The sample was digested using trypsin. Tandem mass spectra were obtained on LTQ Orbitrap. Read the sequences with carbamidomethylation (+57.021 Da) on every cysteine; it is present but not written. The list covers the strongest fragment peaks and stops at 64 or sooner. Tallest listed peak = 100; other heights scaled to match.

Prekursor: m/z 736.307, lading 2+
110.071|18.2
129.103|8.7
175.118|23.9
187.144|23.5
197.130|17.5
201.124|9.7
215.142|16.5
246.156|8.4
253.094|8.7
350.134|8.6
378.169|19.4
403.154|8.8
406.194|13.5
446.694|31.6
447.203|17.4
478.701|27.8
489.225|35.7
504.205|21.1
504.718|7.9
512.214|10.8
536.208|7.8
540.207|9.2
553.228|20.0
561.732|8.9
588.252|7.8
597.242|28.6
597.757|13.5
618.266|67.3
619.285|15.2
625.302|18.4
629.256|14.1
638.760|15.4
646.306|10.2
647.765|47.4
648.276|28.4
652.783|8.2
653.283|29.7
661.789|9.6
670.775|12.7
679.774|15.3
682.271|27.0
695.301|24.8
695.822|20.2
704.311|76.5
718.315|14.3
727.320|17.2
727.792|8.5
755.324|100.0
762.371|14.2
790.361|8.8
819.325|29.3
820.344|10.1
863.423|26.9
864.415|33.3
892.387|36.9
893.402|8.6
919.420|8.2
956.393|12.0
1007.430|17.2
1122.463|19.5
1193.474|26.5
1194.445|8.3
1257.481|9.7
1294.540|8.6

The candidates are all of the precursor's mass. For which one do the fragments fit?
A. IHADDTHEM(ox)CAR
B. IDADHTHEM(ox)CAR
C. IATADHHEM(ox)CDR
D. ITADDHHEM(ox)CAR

Candidate D, ITADDHHEM(ox)CAR.

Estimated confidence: 0.99
What each peak is: immonium H (110.071), y1 (175.118), a2 (187.144), b2-H2O (197.130), b2 (215.142), y2 (246.156), y3 (406.194), y7++ (478.701), y4-CH4SO (489.225), y8++ (536.208), y4 (553.228), a6 (625.302), y10++ (629.256), b6 (653.283), y11-H2O++ (670.775), y11++ (679.774), y5 (682.271), precursor-CH4SO++ (704.311), precursor-H2O++ (727.320), precursor-NH3++ (727.792), b7 (790.361), y6 (819.325), y7-CH4SO (892.387), y7 (956.393), y10 (1257.481), y11-CH4SO (1294.540)